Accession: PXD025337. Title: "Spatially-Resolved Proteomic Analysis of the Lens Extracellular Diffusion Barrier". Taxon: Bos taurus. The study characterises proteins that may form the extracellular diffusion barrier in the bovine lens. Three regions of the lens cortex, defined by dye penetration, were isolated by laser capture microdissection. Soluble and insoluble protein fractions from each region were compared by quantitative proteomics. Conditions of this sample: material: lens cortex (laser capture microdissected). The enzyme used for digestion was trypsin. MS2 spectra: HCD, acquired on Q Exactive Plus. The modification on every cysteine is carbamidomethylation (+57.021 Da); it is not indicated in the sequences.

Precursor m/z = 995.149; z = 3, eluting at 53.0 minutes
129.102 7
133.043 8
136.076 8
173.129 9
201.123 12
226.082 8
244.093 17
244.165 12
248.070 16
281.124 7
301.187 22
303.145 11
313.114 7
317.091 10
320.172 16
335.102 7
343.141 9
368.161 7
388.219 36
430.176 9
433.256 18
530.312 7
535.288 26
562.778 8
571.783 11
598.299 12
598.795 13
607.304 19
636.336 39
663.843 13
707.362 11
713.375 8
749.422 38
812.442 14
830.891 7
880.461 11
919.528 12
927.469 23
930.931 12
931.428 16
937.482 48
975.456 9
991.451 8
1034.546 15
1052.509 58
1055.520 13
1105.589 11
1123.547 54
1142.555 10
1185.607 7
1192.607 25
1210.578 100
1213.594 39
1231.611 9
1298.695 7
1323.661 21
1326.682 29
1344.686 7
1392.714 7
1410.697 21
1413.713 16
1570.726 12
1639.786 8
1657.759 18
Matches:
#1 YRLPS[Dehydrated]NVDQSALSCSLSADGMLTFSGPK, probability 85%
PTMs: dehydration on S5
Chemical formula: C128H203N35O43S2
Calculated monoisotopic mass: 2982.4215 Da
Matched intensity: 83%
Backbone bonds with an ion: 24 of 27
Protein match: Alpha-crystallin A chain (CRYAA, P02470)
Position in protein: 118-145
Precursor neutral mass: 2982.425 Da
Interpreted peaks: 244.165 is y2, 301.187 is y3, 388.219 is y4, 535.288 is y5, 636.336 is y6, 749.422 is y7, 880.461 is y8, 937.482 is y9, 1052.509 is y10, 1123.547 is y11, 1210.578 is y12, 1323.661 is y13, 1410.697 is y14, 1570.726 is y15, 1657.759 is y16, 320.172 is b2, 433.256 is b3, 530.312 is b4, 713.375 is b6, 812.442 is b7, 927.469 is b8, 1055.520 is b9, 1142.555 is b10, 571.783 is b10++, 1213.594 is b11, 607.304 is b11++, 1326.682 is b12, 663.843 is b12++, 1413.713 is b13, 707.362 is b13++, 830.891 is b15++, 129.102 is y1-H2O, 303.145 is b2-NH3, 562.778 is b10-H2O++, 598.299 is b11-H2O++, 1185.607 is a11, 173.129 is internal LS-CO, 201.123 is internal LS, 244.093 is internal DQ, 248.070 is internal SC, 281.124 is internal PS[Dehydrated]N, 317.091 is internal SCS-H2O, 335.102 is internal SCS, 133.043 is imm C(cam), 136.076 is imm Y, 598.795 is b11-H2O++ iso1